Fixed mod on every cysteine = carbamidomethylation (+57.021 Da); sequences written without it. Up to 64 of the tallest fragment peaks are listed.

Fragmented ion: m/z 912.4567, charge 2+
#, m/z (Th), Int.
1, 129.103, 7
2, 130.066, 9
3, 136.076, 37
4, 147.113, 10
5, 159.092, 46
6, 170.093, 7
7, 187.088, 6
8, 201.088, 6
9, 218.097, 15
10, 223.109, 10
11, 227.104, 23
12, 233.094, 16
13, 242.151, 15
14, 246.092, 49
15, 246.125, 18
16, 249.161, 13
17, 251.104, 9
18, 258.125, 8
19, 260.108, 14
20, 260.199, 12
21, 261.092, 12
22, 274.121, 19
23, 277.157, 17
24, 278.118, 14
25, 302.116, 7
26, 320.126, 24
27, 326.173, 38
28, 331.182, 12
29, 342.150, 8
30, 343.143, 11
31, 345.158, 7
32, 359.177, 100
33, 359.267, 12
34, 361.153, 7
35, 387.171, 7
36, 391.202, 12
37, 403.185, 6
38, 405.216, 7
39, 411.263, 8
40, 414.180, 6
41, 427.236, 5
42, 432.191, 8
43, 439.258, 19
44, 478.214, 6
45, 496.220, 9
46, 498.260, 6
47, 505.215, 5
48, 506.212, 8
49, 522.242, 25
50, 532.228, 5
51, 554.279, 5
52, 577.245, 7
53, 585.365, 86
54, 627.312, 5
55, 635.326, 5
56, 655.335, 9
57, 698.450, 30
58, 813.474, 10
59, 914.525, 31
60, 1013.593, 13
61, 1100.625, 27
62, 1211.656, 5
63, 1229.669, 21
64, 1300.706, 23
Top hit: YSSWAESVTDLPEVIK (prob. 0.99)
Modifications: none
Precursor error: -0.0 ppm
Explained intensity: 60%
Source protein: Complement component C7 (C7, A0A6J2E426)
Protein's organism: Zalophus californianus
Order not shown by the fragments: Y1-S2, S3-W4, P12-E13
Annotated peaks:
585.37,y5
159.09,imm(W)
326.17,internal DLP
136.08,imm(Y)
914.53,y8
698.45,y6
1100.63,y10
320.13,b3-H2O
1300.71,y12
227.10,internal PE
1229.67,y11
274.12,internal SW
439.26,internal LPEV
246.13,internal SW-CO
233.09,b2-H2O
1013.59,y9
260.20,y2
359.27,y3
343.14,internal SSW-H2O
813.47,y7
147.11,y1
223.11,a2
251.10,b2
258.13,internal WA
506.21,b4-H2O
432.19,internal SSWA
345.16,internal SWA
361.15,internal SSW
577.25,b5-H2O
129.10,y1-H2O
387.17,internal WAE
201.09,internal AE
403.19,internal SVTD
1211.66,y11-H2O

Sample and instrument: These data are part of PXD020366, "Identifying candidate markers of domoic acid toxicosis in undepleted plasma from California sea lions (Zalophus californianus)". The sample under study is from Zalophus californianus. The peptides come from proteins digested with trypsin. Instrument of acquisition: Orbitrap Fusion Lumos.